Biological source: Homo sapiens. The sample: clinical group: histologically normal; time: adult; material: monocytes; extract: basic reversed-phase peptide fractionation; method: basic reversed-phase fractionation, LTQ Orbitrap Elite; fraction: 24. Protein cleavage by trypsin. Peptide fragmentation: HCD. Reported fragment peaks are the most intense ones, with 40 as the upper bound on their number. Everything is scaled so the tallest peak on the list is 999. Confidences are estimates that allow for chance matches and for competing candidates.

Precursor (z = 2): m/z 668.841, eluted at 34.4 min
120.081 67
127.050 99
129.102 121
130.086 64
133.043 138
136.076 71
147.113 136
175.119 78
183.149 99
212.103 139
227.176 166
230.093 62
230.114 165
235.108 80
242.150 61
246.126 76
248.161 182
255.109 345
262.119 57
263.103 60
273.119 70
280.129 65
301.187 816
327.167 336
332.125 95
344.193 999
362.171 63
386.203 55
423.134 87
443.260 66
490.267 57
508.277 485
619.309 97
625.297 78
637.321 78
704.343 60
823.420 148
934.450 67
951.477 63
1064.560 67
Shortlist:
1. (carb)-TQIQSVEPYTK [99%]
Modified residues: carbamylation on the N-terminus | Theoretical neutral mass: 1335.6670 Da | Neutral mass: 1335.667 Da
Interpreted peaks:
129.102	y1-H2O
130.086	y1-NH3
136.076	immonium Y
147.113	y1
248.161	y2
255.109	b2-H2O
273.119	b2
362.171	internal-PYT
386.203	b3
490.267	y4-H2O
508.277	y4
619.309	y5-H2O
637.321	y5
823.420	y7
934.450	y8-NH3
951.477	y8
1064.560	y9